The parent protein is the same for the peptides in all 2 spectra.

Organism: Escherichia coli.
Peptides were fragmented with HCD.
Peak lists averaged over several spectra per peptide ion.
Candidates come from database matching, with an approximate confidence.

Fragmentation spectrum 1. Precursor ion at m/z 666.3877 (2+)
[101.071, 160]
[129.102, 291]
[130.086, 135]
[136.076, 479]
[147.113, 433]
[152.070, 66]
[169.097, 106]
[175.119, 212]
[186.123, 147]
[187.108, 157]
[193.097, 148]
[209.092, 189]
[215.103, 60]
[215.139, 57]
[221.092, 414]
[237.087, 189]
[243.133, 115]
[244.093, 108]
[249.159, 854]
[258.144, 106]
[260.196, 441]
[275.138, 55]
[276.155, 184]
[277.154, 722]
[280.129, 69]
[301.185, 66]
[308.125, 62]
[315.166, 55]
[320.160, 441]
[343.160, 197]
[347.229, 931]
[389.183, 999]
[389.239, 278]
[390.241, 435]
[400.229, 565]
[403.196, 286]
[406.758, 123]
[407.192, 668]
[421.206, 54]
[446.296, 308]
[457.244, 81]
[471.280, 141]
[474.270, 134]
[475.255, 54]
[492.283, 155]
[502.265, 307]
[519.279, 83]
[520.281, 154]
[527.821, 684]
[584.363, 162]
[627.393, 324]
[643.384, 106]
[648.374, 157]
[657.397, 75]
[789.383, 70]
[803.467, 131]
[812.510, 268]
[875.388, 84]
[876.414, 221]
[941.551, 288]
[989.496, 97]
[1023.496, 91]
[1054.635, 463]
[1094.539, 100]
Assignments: 175.119 = y1; 400.229 = y3; 627.393 = y5; 277.154 = b2; 390.241 = b3; 519.279 = b4; 249.159 = a2; 101.071 = imm. Q; 136.076 = imm. Y
Possible peptides:
#1 YILEK(cm)VKPQR (0.99)

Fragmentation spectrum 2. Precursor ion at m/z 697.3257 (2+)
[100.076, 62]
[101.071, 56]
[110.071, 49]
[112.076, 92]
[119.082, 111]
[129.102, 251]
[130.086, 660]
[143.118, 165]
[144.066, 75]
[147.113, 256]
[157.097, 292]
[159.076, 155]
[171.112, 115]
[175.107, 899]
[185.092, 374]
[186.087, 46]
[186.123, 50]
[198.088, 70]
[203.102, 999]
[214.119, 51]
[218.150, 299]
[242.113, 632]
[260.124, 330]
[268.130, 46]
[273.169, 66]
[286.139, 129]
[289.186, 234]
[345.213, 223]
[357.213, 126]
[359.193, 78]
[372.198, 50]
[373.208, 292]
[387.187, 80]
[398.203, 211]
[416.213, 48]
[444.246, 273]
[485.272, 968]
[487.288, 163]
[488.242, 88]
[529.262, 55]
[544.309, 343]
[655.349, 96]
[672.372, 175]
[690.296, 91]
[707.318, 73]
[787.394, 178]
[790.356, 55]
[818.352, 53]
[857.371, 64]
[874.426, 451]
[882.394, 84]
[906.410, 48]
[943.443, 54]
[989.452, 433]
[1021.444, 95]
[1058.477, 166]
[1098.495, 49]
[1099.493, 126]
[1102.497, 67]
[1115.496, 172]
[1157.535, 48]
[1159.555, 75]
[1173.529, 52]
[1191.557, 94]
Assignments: 147.113 = y1; 218.150 = y2; 289.186 = y3; 487.288 = y5; 544.309 = y6; 672.372 = y7; 787.394 = y8; 874.426 = y9; 989.452 = y10; 1191.557 = y12; 203.102 = b2; 260.124 = b3; 129.102 = y1-H2O; 130.086 = y1-NH3; 373.208 = y4-NH3; 1173.529 = y12-H2O; 185.092 = b2-H2O; 242.113 = b3-H2O; 387.187 = b4-H2O; 175.107 = a2; 159.076 = internal-TG; 186.087 = internal-QG; 101.071 = imm. Q
Possible peptides:
#1 TTGL(diox)DSDQGPTAAK (0.99)

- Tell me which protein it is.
  Leu/Ile/Val-binding protein (livJ, P0AD96).

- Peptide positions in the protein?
  TTGLDSDQGPTAAK (140-153), YILEKVKPQR (154-163).

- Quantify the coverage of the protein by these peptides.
  In residues: 24 of 367, or 7%.